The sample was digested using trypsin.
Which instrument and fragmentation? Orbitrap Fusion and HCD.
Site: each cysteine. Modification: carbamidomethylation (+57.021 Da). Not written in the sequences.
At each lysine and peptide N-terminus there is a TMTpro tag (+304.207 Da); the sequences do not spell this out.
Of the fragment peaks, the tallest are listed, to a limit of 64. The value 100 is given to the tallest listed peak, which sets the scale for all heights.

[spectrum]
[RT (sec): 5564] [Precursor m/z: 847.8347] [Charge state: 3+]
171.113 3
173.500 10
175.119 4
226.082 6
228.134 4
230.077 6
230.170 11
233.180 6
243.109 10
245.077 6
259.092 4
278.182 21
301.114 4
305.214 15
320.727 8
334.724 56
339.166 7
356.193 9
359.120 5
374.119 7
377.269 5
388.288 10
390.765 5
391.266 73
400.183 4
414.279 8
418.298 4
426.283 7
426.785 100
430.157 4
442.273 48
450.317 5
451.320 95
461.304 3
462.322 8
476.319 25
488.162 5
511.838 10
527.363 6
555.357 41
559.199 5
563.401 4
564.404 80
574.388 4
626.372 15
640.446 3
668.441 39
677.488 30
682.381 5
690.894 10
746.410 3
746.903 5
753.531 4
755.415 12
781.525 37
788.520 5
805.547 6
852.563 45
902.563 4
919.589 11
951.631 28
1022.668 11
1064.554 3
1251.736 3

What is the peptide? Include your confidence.
HILLAVANDEELNQLLK - 0.99

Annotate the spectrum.
171.11 is int AV | 228.13 is int LN | 230.08 is int ND | 243.11 is int NQ | 245.08 is int DE | 259.09 is int EE | 278.18 is b2^2 | 301.11 is int AND | 305.21 is intact tag | 334.72 is b3^2 | 356.19 is int LNQ | 359.12 is int NDE | 374.12 is int DEE | 391.27 is b4^2 | 400.18 is int VAND | 414.28 is a1 | 426.79 is b5^2 | 430.16 is int ANDE | 442.27 is b1 | 451.32 is y1 | 476.32 is b6^2 | 488.16 is int NDEE | 511.84 is b7^2 | 527.36 is a2 | 555.36 is b2 | 564.40 is y2 | 626.37 is b9^2 | 640.45 is a3 | 668.44 is b3 | 677.49 is y3 | 682.38 is b10-NH3^2 | 690.89 is b10^2 | 746.41 is b11-H2O^2 | 746.90 is b11-NH3^2 | 753.53 is a4 | 755.42 is b11^2 | 781.53 is b4 | 788.52 is y4-NH3 | 805.55 is y4 | 852.56 is b5 | 902.56 is y5-NH3 | 919.59 is y5 | 951.63 is b6 | 1022.67 is b7 | 1251.74 is b9

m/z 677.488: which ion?
m/z 677.488 = y3; the last 3 residues (LLK), charge 1+.

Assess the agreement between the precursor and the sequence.
Theoretical m/z = 847.8347, thus error = 0.0 ppm.

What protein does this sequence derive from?
Core histone macro-H2A.1 (Macroh2a1, Q02874), residues 80 to 96 (shared; other genes: 2).

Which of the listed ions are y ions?
y1, y2, y3, y4 and y5.